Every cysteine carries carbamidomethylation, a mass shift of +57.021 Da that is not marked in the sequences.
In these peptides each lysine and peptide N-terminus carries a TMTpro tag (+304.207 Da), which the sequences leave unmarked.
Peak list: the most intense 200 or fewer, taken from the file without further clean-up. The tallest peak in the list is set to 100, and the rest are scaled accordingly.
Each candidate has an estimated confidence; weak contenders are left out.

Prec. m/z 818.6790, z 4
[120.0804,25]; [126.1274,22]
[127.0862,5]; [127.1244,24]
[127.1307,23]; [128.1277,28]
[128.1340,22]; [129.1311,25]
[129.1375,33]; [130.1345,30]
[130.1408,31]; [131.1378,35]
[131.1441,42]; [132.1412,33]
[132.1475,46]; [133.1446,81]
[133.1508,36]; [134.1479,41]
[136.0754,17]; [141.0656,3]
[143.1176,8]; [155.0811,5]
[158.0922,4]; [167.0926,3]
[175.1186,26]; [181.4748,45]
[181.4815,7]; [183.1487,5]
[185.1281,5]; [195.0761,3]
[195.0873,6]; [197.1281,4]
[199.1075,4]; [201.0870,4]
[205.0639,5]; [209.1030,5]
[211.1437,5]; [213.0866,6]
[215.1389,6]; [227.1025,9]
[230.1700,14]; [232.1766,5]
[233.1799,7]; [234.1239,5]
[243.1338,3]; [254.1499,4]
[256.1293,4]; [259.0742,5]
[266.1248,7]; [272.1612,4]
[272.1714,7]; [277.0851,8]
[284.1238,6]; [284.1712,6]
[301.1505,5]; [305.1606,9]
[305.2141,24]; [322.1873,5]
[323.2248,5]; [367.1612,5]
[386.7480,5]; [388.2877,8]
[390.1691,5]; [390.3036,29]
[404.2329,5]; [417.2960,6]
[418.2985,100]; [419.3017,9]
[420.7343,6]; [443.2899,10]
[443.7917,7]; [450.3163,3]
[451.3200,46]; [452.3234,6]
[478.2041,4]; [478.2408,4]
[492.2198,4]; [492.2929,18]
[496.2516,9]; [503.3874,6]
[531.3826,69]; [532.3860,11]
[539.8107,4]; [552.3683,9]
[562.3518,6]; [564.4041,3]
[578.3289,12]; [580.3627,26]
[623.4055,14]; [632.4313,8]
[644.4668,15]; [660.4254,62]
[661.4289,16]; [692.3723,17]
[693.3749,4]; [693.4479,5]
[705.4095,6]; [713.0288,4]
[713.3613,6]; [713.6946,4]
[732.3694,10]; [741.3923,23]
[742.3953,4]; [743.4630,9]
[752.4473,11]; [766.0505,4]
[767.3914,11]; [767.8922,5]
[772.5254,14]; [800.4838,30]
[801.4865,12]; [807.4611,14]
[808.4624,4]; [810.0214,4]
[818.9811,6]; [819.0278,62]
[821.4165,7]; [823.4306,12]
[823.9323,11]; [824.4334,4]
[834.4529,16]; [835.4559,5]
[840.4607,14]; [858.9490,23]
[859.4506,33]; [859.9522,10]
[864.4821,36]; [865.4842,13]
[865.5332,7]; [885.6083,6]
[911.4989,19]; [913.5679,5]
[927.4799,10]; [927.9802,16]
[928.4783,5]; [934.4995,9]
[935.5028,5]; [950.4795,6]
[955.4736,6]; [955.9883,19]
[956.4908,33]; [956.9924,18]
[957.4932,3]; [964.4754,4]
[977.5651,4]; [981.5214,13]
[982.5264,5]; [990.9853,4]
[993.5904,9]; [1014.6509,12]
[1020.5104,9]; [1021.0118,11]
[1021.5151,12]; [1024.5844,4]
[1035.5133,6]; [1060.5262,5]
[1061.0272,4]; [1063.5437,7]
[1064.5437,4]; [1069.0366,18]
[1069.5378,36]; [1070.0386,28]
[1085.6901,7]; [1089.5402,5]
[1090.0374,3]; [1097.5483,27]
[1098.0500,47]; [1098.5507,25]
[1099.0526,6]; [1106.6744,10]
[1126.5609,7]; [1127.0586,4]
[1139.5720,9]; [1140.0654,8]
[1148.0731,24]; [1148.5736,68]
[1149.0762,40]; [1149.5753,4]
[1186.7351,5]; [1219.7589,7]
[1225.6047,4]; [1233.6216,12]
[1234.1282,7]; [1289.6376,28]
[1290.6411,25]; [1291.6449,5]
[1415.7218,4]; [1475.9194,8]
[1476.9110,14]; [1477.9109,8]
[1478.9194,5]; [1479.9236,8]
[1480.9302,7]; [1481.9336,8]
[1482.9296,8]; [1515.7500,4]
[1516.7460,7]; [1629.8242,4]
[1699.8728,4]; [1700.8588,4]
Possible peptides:
1. ILEM[Oxidation]GITGPEGHALSRPEELEAEAVFR (99%)
Modified residues: oxidation on M4
Formula: C137[13C]7H232N36[15N]2O46S
Calculated mass: 3270.6879 Da
Mass error: -0.3 ppm
Intensity explained: 66%
Bond coverage: 21 of 26
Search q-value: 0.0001
Neutral mass: 3270.687 Da
Order not shown by the fragments: L14-R16, P17-E18, A22-E23, A24-V25
What each peak is:
120.08  immonium F
126.13  tag reporter
127.09  internal-GP-CO
127.12  tag reporter
127.13  tag reporter
128.13  tag reporter
128.13  tag reporter
129.13  tag reporter
129.14  tag reporter
130.13  tag reporter
130.14  tag reporter
131.14  tag reporter
131.14  tag reporter
132.14  tag reporter
132.15  tag reporter
133.14  tag reporter
133.15  tag reporter
134.15  tag reporter
155.08  internal-GP
158.09  y1-NH3+
167.09  internal-GH-CO
175.12  y1+
185.13  internal-AL
195.09  internal-GH
197.13  internal-IT-H2O
199.11  internal-PE-CO
201.09  internal-EA
205.06  internal-M[Oxidation]G
209.10  internal-HA
215.14  internal-IT
227.10  internal-PE
243.13  internal-LE
254.15  internal-GIT-H2O
256.13  internal-TGP
259.07  internal-EM[Oxidation]-H2O
266.12  internal-GHA
272.16  internal-GIT
277.09  internal-EM[Oxidation]
284.12  internal-GPE
305.16  y2-NH3+
305.21  tag ion
322.19  y2+
390.17  internal-LEM[Oxidation]
390.30  a1+
404.23  y3-NH3+
418.30  b1+
419.30  b1+ 13C
492.22  internal-PEGHA
492.29  y4+
503.39  a2+
531.38  b2+
532.39  b2+ 13C
632.43  a3+
660.43  b3+
661.43  b3+ 13C
692.37  y6+
693.37  y6+ 13C
713.03  y19+++
713.36  y19+++ 13C
713.69  y19+++ 13C2
743.46  b4-CH4SO+
800.48  b5-CH4SO+
801.49  b5-CH4SO+ 13C
807.46  b4+
808.46  b4+ 13C
821.42  y7+
823.43  y14++
823.93  y14++ 13C
824.43  y14++ 13C2
858.95  y15++
859.45  y15++ 13C
859.95  y15++ 13C2
864.48  b5+
865.48  b5+ 13C
913.57  b6-CH4SO+
927.48  y16++
927.98  y16++ 13C
928.48  y16++ 13C2
934.50  y8+
935.50  y8+ 13C
955.99  y17++
956.49  y17++ 13C
956.99  y17++ 13C2
957.49  y17++ 13C3
977.57  b6+
1020.51  y18++
1021.01  y18++ 13C
1021.52  y18++ 13C2
1060.53  y19-NH3++
1061.03  y19-NH3++ 13C
1063.54  y9+
1064.54  y9+ 13C
1069.04  y19++
1069.54  y19++ 13C
1070.04  y19++ 13C2
1097.55  y20++
1098.05  y20++ 13C
1098.55  y20++ 13C2
1099.05  y20++ 13C3
1148.07  y21++
1289.64  y11+
1290.64  y11+ 13C
1291.64  y11+ 13C2
1515.75  y13-NH3+
1516.75  y13-NH3+ 13C
1699.87  y15-NH3+

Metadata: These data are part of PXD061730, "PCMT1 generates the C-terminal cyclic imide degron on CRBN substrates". The study's record names Homo sapiens and Mus musculus. Conditions of this sample: run type: fraction series; material: hippocampus; tmt channels: wild type and Crbn knockout mice (4 each); fraction: 7. The proteins underwent trypsin digestion. Fragmentation was carried out by HCD, with Orbitrap Eclipse as the instrument.